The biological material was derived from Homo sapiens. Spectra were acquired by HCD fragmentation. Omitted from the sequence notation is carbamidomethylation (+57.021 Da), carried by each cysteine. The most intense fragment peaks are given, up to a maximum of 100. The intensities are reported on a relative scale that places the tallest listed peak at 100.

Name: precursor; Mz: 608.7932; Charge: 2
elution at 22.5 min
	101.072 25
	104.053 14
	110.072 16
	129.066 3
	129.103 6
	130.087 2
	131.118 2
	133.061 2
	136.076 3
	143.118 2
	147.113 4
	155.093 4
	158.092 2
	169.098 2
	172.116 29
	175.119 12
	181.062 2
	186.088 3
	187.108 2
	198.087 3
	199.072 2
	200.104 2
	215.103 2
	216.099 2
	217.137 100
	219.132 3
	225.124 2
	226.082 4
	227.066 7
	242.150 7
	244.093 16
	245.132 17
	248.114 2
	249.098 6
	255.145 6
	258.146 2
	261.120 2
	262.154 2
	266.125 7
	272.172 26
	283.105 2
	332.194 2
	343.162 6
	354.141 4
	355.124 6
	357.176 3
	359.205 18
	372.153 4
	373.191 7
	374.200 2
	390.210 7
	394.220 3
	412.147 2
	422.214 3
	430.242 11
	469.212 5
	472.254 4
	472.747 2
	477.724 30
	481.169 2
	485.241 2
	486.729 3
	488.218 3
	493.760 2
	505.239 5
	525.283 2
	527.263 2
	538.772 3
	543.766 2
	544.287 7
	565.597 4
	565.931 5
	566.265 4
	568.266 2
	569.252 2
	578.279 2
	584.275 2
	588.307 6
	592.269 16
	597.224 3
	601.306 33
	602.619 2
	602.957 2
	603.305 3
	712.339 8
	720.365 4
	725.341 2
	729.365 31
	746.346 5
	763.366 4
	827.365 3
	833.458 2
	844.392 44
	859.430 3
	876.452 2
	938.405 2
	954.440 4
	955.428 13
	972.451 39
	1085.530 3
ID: MIQDQGNASPR, probability 99%
Modifications: none
Protein match: Protein transport protein Sec24D (SEC24D, O94855)
Position in protein: 300-310
Species: Homo sapiens
Measured neutral mass: 1215.572 Da
Residues the ladder does not order: none
Fragment ions: Imm-Q at 101.072, Imm-M at 104.053, y_1-NH3 at 158.092, y_1 at 175.119, internal-QG at 186.088, internal-QD-CO at 216.099, a_2 at 217.137, internal-IQ at 242.150, internal-QD at 244.093, b_2 at 245.132, y_2-NH3 at 255.145, y_2 at 272.172, internal-IQD at 357.176, y_3 at 359.205, internal-QDQ at 372.153, b_3 at 373.191, y_4 at 430.242, y_9-H2O++ at 477.724, y_9++ at 486.729, b_4 at 488.218, y_5-NH3 at 527.263, y_5 at 544.287, y_6-NH3 at 584.275, y_6 at 601.306, y_7-NH3 at 712.339, y_7 at 729.365, y_8-NH3 at 827.365, y_8 at 844.392, y_9-H2O at 954.440, y_9-NH3 at 955.428, y_9 at 972.451, y_10 at 1085.530